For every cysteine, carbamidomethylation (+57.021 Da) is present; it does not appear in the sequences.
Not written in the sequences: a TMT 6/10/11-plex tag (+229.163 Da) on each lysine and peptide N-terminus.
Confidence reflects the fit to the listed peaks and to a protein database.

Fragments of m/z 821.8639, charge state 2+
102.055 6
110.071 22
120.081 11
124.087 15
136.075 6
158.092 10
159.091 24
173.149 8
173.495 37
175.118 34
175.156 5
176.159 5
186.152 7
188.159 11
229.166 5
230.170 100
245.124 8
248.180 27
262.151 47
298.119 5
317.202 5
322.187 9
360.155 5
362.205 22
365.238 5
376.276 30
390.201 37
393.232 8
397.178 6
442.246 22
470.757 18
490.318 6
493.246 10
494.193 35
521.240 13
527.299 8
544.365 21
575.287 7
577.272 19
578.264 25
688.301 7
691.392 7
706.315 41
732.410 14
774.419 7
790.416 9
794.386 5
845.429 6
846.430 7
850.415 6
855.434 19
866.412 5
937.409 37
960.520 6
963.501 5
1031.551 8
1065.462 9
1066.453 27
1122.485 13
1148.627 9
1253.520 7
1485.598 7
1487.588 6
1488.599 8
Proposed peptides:
1) CMGPFDEWESR | 0.99
Elemental formula: C68[13C]4H104N17[15N]O22S2 | Matched intensity: 52% | Cleavages seen: 7 of 10 | Precursor neutral mass: 1641.713 Da | Residues the ladder does not order: P4-D6, W8-E9
Fragment matches:
  230.170 whole tag
  262.151 y2
  706.315 y5
  390.201 b1
  937.409 b6
  175.118 y1
  1066.453 b7
  578.264 b3
  159.091 immonium W
  362.205 a1
  577.272 y4
  1122.485 y9
  521.240 b2
  120.081 immonium F
  158.092 y1-NH3
  493.246 a2
  1065.462 y8
  245.124 y2-NH3
  688.301 y5-H2O
  1253.520 y10
  102.055 immonium E
  360.155 int. PFD

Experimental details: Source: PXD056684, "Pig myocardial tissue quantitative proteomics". Organism: Sus scrofa domesticus. The enzyme used for digestion was trypsin. Instrument and fragmentation method: Orbitrap Fusion, HCD.